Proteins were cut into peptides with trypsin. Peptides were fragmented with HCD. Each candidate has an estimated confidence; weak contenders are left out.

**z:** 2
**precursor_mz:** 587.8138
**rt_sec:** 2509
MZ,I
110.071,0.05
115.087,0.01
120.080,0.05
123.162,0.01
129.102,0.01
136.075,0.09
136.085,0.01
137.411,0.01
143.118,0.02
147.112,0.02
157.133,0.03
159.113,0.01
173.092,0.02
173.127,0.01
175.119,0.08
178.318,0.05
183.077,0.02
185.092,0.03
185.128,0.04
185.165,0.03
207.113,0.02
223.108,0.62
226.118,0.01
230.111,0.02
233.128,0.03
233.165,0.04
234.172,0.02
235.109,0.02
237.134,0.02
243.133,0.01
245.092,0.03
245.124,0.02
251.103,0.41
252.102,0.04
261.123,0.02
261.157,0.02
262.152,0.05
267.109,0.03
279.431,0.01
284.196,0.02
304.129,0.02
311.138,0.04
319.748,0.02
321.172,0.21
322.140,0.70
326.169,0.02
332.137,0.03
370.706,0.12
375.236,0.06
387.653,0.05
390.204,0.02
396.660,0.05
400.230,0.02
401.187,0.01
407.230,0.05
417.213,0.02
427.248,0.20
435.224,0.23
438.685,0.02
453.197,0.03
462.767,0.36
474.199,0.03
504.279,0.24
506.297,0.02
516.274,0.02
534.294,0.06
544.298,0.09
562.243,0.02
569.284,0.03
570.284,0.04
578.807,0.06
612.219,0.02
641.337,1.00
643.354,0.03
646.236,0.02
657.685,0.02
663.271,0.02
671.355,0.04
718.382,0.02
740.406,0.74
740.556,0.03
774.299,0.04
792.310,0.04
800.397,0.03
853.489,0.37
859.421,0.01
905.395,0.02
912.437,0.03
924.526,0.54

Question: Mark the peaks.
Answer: immonium H = 110.071, immonium Y = 136.075, internal-AL-CO = 157.133, y1 = 175.119, internal-AL = 185.128, internal-YA-CO = 207.113, a2 = 223.108, internal-YA = 235.109, internal-VH = 237.134, internal-EL = 243.133, y2-NH3 = 245.124, b2 = 251.103, y2 = 262.152, internal-HE = 267.109, internal-ALV = 284.196, b3-H2O = 304.129, y5 2+ = 321.172, b3 = 322.140, y6 2+ = 370.706, y3 = 375.236, a4 = 407.230, b4-H2O = 417.213, y7 2+ = 427.248, b4 = 435.224, y8 2+ = 462.767, y4 = 504.279, a5 = 506.297, b5 = 534.294, y9 2+ = 544.298, p-H2O 2+ = 578.807, y5 = 641.337, a6 = 643.354, b6 = 671.355, y6 = 740.406, b7 = 800.397, y7 = 853.489, y8 = 924.526

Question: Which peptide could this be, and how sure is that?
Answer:
1) SYALVHELSR [very high]

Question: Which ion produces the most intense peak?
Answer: m/z 641.337 is identified as y5, representing the last 5 residues (HELSR), charge 1+.

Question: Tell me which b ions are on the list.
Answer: b2, b3, b4, b5, b6 and b7.

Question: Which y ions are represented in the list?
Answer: y1, y2, y3, y4, y5, y6, y7, y8 and y9.

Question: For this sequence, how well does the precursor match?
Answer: Error in ppm: -1.0 (calculated m/z 587.8144).